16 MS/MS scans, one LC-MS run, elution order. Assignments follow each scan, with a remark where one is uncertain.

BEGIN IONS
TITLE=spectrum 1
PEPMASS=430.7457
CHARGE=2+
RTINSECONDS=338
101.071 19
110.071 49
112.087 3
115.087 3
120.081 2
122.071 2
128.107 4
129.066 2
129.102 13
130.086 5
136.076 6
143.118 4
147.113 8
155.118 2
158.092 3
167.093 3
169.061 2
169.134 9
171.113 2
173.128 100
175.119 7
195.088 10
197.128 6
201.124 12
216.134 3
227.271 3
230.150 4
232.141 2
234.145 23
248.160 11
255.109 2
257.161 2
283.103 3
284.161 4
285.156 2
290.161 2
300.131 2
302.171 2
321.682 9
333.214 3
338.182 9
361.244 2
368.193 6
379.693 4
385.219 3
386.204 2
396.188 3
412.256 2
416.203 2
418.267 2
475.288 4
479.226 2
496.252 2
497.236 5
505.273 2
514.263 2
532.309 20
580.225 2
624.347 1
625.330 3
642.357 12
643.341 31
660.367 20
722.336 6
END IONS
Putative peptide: TVQGGGLTK
Reliability: high
Also possible: nothing close
Fragment assignments:
  101.071 Q immonium
  129.102 y1-H2O
  130.086 y1-NH3
  143.118 internal GL-CO
  147.113 y1
  171.113 internal GL
  173.128 a2
  201.124 b2
  230.150 y2-H2O
  248.160 y2
  285.156 internal VQG
  300.131 internal QGGG
  321.682 y7-H2O 2+
  361.244 y3
  368.193 b4-H2O
  386.204 b4
  418.267 y4
  475.288 y5
  532.309 y6
  642.357 y7-H2O
  643.341 y7-NH3
  660.367 y7

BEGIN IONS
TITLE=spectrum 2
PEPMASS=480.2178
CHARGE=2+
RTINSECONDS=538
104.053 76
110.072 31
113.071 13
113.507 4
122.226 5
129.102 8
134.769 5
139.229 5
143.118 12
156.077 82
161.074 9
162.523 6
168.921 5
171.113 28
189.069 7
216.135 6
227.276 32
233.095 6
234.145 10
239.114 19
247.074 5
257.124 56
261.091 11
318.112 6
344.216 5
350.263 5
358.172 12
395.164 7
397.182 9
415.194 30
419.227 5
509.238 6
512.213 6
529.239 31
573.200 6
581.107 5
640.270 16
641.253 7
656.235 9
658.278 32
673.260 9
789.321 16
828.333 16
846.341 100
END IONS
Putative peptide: IGMENGTTH
Reliability: high
Also possible: nothing close
Fragment assignments:
  104.053 M immonium
  110.072 H immonium
  143.118 a2
  156.077 y1
  161.074 internal GM-CO
  171.113 b2
  189.069 internal GM
  233.095 internal ME-CO
  239.114 y2-H2O
  257.124 y2
  261.091 internal ME
  318.112 internal GME
  358.172 y3
  395.164 y7 2+
  397.182 y4-H2O
  415.194 y4
  512.213 y5-NH3
  529.239 y5
  640.270 y6-H2O
  641.253 y6-NH3
  658.278 y6
  789.321 y7
  828.333 y8-H2O
  846.341 y8

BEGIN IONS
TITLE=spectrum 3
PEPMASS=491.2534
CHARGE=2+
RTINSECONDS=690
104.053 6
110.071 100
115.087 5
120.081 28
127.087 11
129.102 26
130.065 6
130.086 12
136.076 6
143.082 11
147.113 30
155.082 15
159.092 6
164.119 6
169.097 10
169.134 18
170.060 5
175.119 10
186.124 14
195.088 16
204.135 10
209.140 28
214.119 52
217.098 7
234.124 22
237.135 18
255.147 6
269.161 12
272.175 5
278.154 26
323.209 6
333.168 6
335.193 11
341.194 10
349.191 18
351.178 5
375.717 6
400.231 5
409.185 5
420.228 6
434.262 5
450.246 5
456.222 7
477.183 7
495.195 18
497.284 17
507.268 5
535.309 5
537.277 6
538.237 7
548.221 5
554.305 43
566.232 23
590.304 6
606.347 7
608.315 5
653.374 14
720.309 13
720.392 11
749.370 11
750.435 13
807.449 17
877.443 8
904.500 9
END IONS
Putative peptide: NFNATVSTK
Reliability: fairly high
Also possible: nothing close
Fragment assignments:
  120.081 F immonium
  129.102 y1-H2O
  130.086 y1-NH3
  147.113 y1
  234.124 a2
  335.193 y3
  434.262 y4
  535.309 y5
  606.347 y6
  720.392 y7

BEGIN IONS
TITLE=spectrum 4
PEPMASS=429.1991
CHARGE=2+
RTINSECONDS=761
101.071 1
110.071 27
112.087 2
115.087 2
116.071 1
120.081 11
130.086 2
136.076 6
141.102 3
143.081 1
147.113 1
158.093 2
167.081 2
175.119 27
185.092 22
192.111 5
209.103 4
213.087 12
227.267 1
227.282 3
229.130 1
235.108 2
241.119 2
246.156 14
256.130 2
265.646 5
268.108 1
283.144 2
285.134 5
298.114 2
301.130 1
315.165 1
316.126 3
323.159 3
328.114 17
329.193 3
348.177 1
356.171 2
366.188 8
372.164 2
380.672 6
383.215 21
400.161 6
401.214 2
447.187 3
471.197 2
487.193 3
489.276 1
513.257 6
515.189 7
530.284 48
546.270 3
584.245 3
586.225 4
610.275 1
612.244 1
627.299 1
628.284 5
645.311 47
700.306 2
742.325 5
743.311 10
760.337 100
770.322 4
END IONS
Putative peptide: PDDFHAR
Reliability: high
Also possible: nothing close
Fragment assignments:
  110.071 H immonium
  112.087 R-NH3 immonium
  120.081 F immonium
  158.093 y1-NH3
  175.119 y1
  185.092 a2
  209.103 internal HA
  213.087 b2
  229.130 y2-NH3
  246.156 y2
  265.646 y4 2+
  285.134 internal FH
  323.159 y5 2+
  328.114 b3
  356.171 internal FHA
  366.188 y3-NH3
  380.672 y6 2+
  383.215 y3
  400.161 internal DFH
  471.197 internal DFHA
  513.257 y4-NH3
  515.189 internal DDFH
  530.284 y4
  584.245 a5
  612.244 b5
  627.299 y5-H2O
  628.284 y5-NH3
  645.311 y5
  742.325 y6-H2O
  743.311 y6-NH3
  760.337 y6

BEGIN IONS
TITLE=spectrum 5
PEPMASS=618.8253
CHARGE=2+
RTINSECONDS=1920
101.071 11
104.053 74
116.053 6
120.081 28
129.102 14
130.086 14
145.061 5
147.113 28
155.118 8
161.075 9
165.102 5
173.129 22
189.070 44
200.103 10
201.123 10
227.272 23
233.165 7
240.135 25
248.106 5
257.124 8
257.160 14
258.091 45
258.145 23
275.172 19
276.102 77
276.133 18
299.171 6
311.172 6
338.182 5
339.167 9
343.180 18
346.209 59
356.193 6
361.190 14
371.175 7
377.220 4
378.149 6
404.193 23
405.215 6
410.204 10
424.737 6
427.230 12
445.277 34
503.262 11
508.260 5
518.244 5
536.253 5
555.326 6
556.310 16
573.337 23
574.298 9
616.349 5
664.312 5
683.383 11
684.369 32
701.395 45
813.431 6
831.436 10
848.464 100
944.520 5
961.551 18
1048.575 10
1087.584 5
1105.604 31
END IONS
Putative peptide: MGSLFQQVAQK
Reliability: high
Also possible: nothing close
Fragment assignments:
  101.071 Q immonium
  104.053 M immonium
  120.081 F immonium
  129.102 y1-H2O
  130.086 y1-NH3
  145.061 internal GS
  147.113 y1
  161.075 a2
  173.129 internal SL-CO
  189.070 b2
  200.103 internal AQ
  201.123 internal SL
  248.106 a3
  257.124 internal QQ
  257.160 y2-H2O
  258.091 b3-H2O
  258.145 y2-NH3
  275.172 y2
  276.102 b3
  276.133 internal FQ
  299.171 internal QVA
  346.209 y3
  356.193 internal QQV
  371.175 b4-H2O
  404.193 internal FQQ
  405.215 internal GSLF
  424.737 y7 2+
  427.230 internal QQVA
  445.277 y4
  503.262 internal FQQV
  508.260 a5
  518.244 b5-H2O
  536.253 b5
  556.310 y5-NH3
  573.337 y5
  664.312 b6
  684.369 y6-NH3
  701.395 y6
  831.436 y7-NH3
  848.464 y7
  944.520 y8-NH3
  961.551 y8
  1048.575 y9
  1087.584 y10-H2O
  1105.604 y10

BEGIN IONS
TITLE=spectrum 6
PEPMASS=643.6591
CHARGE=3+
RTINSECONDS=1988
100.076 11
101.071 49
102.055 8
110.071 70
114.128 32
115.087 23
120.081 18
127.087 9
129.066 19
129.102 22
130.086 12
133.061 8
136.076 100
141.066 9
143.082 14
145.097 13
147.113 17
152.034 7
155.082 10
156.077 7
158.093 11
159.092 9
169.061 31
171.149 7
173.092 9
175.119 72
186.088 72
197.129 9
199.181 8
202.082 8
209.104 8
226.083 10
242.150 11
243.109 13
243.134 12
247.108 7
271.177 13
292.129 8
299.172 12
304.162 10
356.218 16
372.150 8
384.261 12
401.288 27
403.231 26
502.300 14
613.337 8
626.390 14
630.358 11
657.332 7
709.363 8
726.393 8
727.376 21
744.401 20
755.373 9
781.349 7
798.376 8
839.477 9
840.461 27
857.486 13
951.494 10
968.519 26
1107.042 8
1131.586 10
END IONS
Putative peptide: not identified

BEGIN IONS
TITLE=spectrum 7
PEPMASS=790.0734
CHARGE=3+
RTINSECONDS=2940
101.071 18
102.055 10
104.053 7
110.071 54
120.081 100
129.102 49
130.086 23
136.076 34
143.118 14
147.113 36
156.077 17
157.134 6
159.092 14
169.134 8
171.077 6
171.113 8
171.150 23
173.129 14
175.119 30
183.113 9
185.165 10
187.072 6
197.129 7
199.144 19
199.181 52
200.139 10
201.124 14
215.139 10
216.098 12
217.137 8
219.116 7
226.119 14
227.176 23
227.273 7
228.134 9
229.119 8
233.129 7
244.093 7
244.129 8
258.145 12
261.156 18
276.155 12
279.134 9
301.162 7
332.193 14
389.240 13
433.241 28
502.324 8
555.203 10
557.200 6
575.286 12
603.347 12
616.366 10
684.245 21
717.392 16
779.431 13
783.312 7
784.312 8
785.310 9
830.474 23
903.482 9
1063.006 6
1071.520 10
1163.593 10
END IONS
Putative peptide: TLRAMARDFSIDVLEEMLEK picked at isotope +1
Reliability: medium
Also possible: nothing close
Fragment assignments:
  102.055 E immonium
  104.053 M immonium
  120.081 F immonium
  129.102 y1-H2O
  130.086 y1-NH3
  147.113 y1
  197.129 b2-H2O
  215.139 b2
  258.145 y2-H2O
  276.155 y2
  389.240 y3

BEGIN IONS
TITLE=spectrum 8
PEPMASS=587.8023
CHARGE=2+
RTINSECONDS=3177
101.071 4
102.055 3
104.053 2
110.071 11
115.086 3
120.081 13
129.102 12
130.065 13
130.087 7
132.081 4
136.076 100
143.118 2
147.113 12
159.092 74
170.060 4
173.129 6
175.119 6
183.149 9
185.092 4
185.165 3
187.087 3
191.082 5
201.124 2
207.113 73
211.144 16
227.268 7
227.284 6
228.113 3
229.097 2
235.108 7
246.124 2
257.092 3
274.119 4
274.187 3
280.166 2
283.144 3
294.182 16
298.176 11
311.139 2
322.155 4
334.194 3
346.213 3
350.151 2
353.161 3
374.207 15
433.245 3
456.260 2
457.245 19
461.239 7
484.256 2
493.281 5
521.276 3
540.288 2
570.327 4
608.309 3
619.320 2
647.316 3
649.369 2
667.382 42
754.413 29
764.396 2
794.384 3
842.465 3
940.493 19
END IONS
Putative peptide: AYWSPLYFK
Reliability: high
Also possible: nothing close
Fragment assignments:
  120.081 F immonium
  129.102 y1-H2O
  130.087 y1-NH3
  136.076 Y immonium
  147.113 y1
  159.092 W immonium
  183.149 internal PL-CO
  185.092 internal SP
  207.113 a2
  211.144 internal PL
  235.108 b2
  246.124 internal WS-CO
  274.119 internal WS
  280.166 internal SPL-H2O
  283.144 internal YF-CO
  294.182 y2
  298.176 internal SPL
  311.139 internal YF
  322.155 internal YW-CO
  334.194 y5 2+
  350.151 internal YW
  374.207 internal PLY
  457.245 y3
  461.239 internal SPLY
  484.256 internal WSPL
  521.276 internal PLYF
  570.327 y4
  667.382 y5
  754.413 y6
  940.493 y7

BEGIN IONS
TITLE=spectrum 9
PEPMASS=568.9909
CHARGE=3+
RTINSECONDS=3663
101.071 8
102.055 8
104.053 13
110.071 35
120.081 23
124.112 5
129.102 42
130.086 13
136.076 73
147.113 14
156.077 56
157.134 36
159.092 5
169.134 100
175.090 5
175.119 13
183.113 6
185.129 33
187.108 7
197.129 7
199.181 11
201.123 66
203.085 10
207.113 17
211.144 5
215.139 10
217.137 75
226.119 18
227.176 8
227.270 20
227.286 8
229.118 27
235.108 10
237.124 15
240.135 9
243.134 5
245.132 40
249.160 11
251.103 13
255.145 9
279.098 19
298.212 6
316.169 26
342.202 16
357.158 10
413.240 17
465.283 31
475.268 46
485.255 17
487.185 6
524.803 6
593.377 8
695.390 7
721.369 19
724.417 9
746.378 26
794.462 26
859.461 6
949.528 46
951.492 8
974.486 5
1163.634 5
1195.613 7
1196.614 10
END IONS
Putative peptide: LMALIDVPQMKPLVH
Reliability: high
Also possible: nothing close
Fragment assignments:
  101.071 Q immonium
  104.053 M immonium
  110.071 H immonium
  156.077 y1
  217.137 a2
  245.132 b2
  255.145 y2
  298.212 internal ALI
  316.169 b3
  342.202 internal LID
  357.158 internal PQM
  413.240 internal ALID
  465.283 y4
  475.268 y8 2+
  485.255 internal PQMK
  524.803 y9 2+
  593.377 y5
  695.390 internal PQMKPL
  724.417 y6
  949.528 y8
  1163.634 y10

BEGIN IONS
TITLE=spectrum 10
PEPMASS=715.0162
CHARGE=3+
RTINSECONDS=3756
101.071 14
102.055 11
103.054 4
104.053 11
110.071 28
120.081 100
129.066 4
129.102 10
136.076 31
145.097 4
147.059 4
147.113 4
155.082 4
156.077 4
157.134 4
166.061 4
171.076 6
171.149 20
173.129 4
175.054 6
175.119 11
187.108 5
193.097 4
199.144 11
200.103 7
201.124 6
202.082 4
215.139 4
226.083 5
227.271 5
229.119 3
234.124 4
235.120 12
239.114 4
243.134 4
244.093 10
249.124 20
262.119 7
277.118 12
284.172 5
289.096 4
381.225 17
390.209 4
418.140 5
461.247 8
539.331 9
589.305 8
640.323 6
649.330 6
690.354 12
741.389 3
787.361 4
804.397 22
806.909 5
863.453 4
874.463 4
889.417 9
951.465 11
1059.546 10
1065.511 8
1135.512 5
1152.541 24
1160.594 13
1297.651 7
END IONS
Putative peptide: (carb)-MNELMALHTGQSLEQIER
Reliability: fairly high
Also possible: nothing close
Fragment assignments:
  101.071 Q immonium
  102.055 E immonium
  104.053 M immonium
  110.071 H immonium
  147.059 a1
  175.054 b1
  175.119 y1
  289.096 b2
  418.140 b3
  640.323 y11-H2O 2+
  649.330 y11 2+
  741.389 y13 2+
  806.909 y14 2+
  863.453 y15 2+
  874.463 y7
  1059.546 y9
  1160.594 y10
  1297.651 y11

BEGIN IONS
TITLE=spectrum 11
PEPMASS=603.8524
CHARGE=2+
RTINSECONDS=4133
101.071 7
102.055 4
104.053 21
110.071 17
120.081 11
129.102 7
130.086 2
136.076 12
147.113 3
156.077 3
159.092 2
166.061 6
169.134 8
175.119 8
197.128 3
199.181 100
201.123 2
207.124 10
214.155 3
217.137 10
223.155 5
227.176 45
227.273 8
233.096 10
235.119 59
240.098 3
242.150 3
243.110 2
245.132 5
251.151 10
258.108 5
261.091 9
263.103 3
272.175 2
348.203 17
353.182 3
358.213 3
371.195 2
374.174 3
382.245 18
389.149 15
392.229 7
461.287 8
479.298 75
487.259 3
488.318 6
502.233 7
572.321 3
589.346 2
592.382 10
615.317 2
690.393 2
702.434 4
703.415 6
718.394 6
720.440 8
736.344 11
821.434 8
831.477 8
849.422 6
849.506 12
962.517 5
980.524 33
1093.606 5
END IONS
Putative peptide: LLMEQLPHLL
Reliability: high
Also possible: nothing close
Fragment assignments:
  101.071 Q immonium
  102.055 E immonium
  104.053 M immonium
  110.071 H immonium
  199.181 a2
  207.124 internal PH-CO
  214.155 internal QL-CO
  217.137 internal LM-CO
  223.155 internal HL-CO
  227.176 b2
  233.096 internal ME-CO
  235.119 internal PH
  240.098 internal EQ-H2O
  242.150 internal QL
  245.132 internal LM
  251.151 internal HL
  258.108 internal EQ
  261.091 internal ME
  348.203 internal LPH
  353.182 internal EQL-H2O
  358.213 b3
  371.195 internal EQL
  374.174 internal LME
  382.245 y3
  389.149 internal MEQ
  461.287 y4-H2O
  479.298 y4
  487.259 b4
  502.233 internal LMEQ
  592.382 y5
  615.317 b5
  703.415 y6-NH3
  720.440 y6
  831.477 y7-H2O
  962.517 b8
  980.524 y8
  1093.606 y9

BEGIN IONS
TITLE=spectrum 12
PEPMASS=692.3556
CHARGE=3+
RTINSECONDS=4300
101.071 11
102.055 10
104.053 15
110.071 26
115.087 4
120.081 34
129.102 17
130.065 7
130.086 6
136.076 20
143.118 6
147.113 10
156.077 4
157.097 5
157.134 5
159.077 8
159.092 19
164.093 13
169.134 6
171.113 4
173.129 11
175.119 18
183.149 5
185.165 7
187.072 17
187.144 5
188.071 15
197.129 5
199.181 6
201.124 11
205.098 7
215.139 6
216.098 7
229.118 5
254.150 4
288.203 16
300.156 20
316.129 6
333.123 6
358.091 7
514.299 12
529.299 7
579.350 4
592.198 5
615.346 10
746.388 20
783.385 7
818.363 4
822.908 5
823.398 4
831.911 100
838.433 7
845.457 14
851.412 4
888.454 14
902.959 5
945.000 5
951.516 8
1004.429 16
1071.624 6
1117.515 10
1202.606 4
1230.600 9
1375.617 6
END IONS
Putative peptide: GEILPGNDADLLVMTPELR and a sodium ion in place of a proton (+21.982 Da), position not fixed by the fragments
Reliability: fairly high
Also possible: nothing close
Fragment assignments:
  102.055 E immonium
  104.053 M immonium
  159.077 a2
  175.119 y1
  187.072 b2
  201.124 internal DL-CO
  229.118 internal DL
  288.203 y2
  300.156 b3
  514.299 y4
  592.198 internal PGND(na)AD
  615.346 y5
  746.388 y6
  783.385 y14 2+
  818.363 b8
  822.908 y15-H2O 2+
  823.398 y15-NH3 2+
  831.911 y15 2+
  845.457 y7
  888.454 y16 2+
  945.000 y17 2+
  1004.429 b10
  1071.624 y9
  1117.515 b11
  1202.606 a12
  1230.600 b12

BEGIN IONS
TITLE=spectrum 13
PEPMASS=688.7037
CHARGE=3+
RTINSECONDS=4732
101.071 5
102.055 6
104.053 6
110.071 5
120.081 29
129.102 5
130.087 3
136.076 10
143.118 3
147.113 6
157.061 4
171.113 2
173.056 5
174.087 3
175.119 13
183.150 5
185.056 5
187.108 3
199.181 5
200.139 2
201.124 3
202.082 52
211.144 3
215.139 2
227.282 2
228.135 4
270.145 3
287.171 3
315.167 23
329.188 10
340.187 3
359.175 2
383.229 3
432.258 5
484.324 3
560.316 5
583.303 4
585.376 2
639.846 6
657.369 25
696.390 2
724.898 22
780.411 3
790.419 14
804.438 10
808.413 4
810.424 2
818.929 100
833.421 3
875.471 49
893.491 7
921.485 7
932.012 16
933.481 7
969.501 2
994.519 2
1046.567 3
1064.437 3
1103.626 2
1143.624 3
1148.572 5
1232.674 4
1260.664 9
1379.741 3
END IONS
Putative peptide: unidentified

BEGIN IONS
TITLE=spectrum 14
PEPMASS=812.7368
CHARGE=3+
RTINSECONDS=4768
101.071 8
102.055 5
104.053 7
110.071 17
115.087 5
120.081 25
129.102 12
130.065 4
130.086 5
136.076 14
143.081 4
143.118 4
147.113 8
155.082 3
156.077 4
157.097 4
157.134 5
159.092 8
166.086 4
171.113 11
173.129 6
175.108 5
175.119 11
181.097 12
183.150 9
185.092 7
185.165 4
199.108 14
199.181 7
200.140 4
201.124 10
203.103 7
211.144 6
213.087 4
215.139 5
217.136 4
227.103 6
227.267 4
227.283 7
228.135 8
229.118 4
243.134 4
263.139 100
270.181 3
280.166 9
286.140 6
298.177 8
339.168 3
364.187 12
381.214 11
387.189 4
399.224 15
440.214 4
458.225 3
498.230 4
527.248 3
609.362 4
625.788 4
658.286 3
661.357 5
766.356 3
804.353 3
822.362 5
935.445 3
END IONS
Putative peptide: TTTTASMQINLNSSDPLPTVTPF
Reliability: fairly high
Also possible: nothing close
Fragment assignments:
  101.071 Q immonium
  104.053 M immonium
  120.081 F immonium
  166.086 y1
  175.108 a2
  185.092 b2-H2O
  203.103 b2
  263.139 y2
  280.166 internal PTV-H2O
  286.140 b3-H2O
  298.177 internal PTV
  364.187 y3
  387.189 b4-H2O
  399.224 internal PTVT
  458.225 b5-H2O
  609.362 internal PLPTVT
  661.357 y6
  804.353 b8-H2O
  822.362 b8
  935.445 b9

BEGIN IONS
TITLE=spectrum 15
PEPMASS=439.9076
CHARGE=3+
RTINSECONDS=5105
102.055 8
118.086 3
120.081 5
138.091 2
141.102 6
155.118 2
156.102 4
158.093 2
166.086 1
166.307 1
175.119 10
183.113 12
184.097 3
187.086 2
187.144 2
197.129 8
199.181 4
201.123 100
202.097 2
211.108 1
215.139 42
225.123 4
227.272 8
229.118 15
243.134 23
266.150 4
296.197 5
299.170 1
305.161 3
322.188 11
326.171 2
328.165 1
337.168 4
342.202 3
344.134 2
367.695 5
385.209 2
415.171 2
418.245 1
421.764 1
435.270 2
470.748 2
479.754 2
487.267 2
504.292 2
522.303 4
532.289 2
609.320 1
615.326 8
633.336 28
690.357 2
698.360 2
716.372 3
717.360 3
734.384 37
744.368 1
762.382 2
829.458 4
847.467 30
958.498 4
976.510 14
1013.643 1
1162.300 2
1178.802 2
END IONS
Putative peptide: DLIELTE(-h2o)SLFR
Reliability: low
Also possible: DLIELTES(-h2o)LFR (very low)
Fragment assignments, taking the likeliest candidate:
  102.055 E immonium
  120.081 F immonium
  158.093 y1-NH3
  175.119 y1
  187.144 internal LT-CO
  197.129 internal LT-H2O
  201.123 a2
  211.108 b2-H2O
  215.139 internal LT
  225.123 internal IE-H2O
  229.118 b2
  243.134 internal IE
  305.161 y2-NH3
  322.188 y2
  326.171 internal LTE(-h2o)
  342.202 b3
  367.695 y6 2+
  418.245 y3-NH3
  435.270 y3
  479.754 y8-H2O 2+
  504.292 y4-H2O
  522.303 y4
  615.326 y5-H2O
  633.336 y5
  716.372 y6-H2O
  717.360 y6-NH3
  734.384 y6
  829.458 y7-H2O
  847.467 y7
  958.498 y8-H2O
  976.510 y8

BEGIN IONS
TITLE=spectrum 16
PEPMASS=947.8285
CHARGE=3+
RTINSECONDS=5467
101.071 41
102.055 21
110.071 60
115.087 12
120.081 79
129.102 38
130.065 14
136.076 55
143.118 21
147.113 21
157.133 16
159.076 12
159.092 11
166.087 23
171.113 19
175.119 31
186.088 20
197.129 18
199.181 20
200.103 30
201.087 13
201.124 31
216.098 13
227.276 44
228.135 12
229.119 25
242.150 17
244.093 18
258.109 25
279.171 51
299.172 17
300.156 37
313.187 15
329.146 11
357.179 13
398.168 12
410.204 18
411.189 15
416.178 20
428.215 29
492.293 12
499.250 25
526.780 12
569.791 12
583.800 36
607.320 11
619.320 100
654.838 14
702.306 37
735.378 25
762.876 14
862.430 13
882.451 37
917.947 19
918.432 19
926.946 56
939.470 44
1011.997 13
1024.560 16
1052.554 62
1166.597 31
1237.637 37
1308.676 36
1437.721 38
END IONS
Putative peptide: VAALHDQFGINAAESAQEVAQIADIIF
Reliability: fairly high
Also possible: nothing close
Fragment assignments:
  101.071 Q immonium
  102.055 E immonium
  110.071 H immonium
  120.081 F immonium
  143.118 a2
  159.076 internal SA
  166.087 y1
  171.113 b2
  186.088 internal NA
  200.103 internal AQ
  201.087 internal AE
  201.124 internal EV-CO
  216.098 internal DQ-CO
  228.135 internal IN
  229.119 internal EV
  242.150 b3
  244.093 internal DQ
  258.109 internal QE
  279.171 y2
  299.172 internal INA
  300.156 internal EVA
  313.187 internal AQI
  329.146 internal AQE
  357.179 internal QEV
  416.178 internal ESAQ
  428.215 internal AQEV
  492.293 b5
  526.780 b10 2+
  583.800 b11 2+
  607.320 b6
  619.320 b12 2+
  654.838 b13 2+
  735.378 b7
  762.876 b15 2+
  862.430 b17 2+
  882.451 b8
  917.947 b18-H2O 2+
  918.432 b18-NH3 2+
  926.946 b18 2+
  939.470 b9
  1011.997 b20 2+
  1024.560 a10
  1052.554 b10
  1166.597 b11
  1237.637 b12
  1308.676 b13
  1437.721 b14

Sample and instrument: Protein cleavage by trypsin. Tandem mass spectra were obtained by HCD.